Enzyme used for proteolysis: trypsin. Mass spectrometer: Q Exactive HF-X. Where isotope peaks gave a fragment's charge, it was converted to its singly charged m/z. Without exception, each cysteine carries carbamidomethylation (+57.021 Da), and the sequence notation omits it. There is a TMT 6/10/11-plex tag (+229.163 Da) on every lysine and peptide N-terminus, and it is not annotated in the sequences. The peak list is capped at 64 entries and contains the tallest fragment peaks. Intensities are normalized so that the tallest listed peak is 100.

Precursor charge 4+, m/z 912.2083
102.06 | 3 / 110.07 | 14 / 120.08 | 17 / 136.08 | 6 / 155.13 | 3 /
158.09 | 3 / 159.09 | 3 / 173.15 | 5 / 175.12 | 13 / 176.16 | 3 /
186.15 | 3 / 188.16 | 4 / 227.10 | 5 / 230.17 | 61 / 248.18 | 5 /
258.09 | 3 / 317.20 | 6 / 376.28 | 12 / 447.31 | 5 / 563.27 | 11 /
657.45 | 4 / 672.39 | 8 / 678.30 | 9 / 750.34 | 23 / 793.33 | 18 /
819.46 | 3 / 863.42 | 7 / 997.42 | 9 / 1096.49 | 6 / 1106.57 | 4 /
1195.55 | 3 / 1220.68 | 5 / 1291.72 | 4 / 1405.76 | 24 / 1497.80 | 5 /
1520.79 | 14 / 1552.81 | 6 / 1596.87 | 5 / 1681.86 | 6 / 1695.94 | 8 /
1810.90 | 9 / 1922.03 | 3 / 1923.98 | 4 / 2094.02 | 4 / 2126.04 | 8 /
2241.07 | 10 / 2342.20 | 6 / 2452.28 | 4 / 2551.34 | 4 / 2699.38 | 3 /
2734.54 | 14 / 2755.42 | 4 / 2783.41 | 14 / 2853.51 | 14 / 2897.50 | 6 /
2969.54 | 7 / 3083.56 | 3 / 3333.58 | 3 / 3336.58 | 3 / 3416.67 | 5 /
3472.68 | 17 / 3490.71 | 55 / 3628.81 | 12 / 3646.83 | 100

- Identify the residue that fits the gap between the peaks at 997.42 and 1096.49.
  Here the gap is 99.07, a match for valine (V) with its residue mass of 99.07.

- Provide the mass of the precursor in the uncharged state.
  Mass (neutral) 3644.804 Da, computed as (m/z − 1.00728) × 4.

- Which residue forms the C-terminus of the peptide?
  Residue: arginine (R).

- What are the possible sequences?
  SMDDDFGVVKEEISDDNAKLPCFNGR 99%

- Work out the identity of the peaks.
  230.17  whole tag
1405.76  y10+
750.34  y6+
793.33  b5+
120.08  immonium F
2853.51  y21+
2783.41  b19+
1520.79  y11+
175.12  y1+
563.27  b3+
2241.07  b16+
678.30  b4+
1810.90  b12+
997.42  b7+
2126.04  b15+
863.42  y7+
1552.81  b10+
1096.49  b8+
1681.86  b11+
317.20  b1+
1220.68  y8+
2094.02  y16+
2755.42  a19+
1291.72  y9+
1923.98  b13+
158.09  y1-NH3+
102.06  immonium E
1195.55  b9+
3083.56  y23+

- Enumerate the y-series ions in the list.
  y1, y6, y7, y8, y9, y10, y11, y16, y21 and y23.

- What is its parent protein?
  Segment polarity protein dishevelled homolog DVL-3 (DVL3, Q92997), residues 48 to 73.